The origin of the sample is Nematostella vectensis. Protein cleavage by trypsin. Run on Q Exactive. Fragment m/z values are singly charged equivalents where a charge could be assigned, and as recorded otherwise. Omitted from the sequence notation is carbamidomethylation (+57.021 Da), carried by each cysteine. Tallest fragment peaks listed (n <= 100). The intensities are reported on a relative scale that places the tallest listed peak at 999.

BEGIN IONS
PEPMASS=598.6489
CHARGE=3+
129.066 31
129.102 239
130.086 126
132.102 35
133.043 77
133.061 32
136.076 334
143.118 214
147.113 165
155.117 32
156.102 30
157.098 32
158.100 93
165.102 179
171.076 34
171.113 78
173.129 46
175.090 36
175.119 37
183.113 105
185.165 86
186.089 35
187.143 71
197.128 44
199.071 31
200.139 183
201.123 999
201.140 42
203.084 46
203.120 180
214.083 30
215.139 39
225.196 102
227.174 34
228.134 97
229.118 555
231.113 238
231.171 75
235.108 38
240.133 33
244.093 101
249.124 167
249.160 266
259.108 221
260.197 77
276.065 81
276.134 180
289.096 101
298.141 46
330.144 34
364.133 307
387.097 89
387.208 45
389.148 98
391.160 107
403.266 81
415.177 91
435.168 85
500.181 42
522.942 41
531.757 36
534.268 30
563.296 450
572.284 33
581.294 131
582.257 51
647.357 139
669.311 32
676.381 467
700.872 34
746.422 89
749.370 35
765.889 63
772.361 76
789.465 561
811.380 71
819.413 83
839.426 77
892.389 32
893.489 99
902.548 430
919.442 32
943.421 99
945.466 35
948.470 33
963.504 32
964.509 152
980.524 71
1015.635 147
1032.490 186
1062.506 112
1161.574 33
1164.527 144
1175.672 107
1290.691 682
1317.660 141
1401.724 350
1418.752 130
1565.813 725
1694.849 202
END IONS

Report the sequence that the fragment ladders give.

Precursor m/z 598.6489 at 3+ works out to 1792.925 Da neutral mass.

y series, C-terminal residue first, counted from water plus a proton (19.018):
y1 147.113: +128.095 = K
y3 403.266: +256.153 = a gap, perhaps K + Q
y4 563.296: +160.030 = C(+57.02)
y5 676.381: +113.085 = L/I
y6 789.465: +113.084 = L/I
y7 902.548: +113.083 = L/I
y8 1015.635: +113.087 = L/I
y9 1175.672: +160.037 = C(+57.02)
y10 1290.691: +115.019 = D
y11 1418.752: +128.061 = Q
y12 1565.813: +147.061 = F
y13 1694.849: +129.036 = E
MH+ minus the last y ion: 99.08 = V

b series, read from the N-terminus, beginning at a proton (1.007):
b2 229.118: +228.111 = a gap, perhaps D + L/I, or E + V, or M + P
b? 892.389: +663.271 = unidentified residues

These steps get as far as VEFQDCLLLLC(256.153 Da)K, leaving the gaps open. Read L as L or I.

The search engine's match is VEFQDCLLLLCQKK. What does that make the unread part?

256.153 = QK (calculated 256.154)
Peptide mass: 1792.922 Da (calculated).

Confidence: 99%
Fragment ions: {"a2": 201.123, "y12": 1565.813, "y10": 1290.691, "y6": 789.465, "b2": 229.118, "y5": 676.381, "y4": 563.296, "y7": 902.548, "y11-NH3": 1401.724, "y1-H2O": 129.102, "y13": 1694.849, "FQ internal": 276.134, "y1": 147.113, "y8": 1015.635, "y11": 1418.752, "y1-NH3": 130.086, "FQD internal": 391.160, "y9": 1175.672, "QD internal": 244.093, "CQ internal": 289.096, "DCL internal": 389.148, "DC internal": 276.065, "y3": 403.266, "y13-NH3^2": 839.426, "imm. C(cam)": 133.043, "CLL internal": 387.208, "LL internal": 227.174, "y11-H2O^2": 700.872, "b7": 892.389}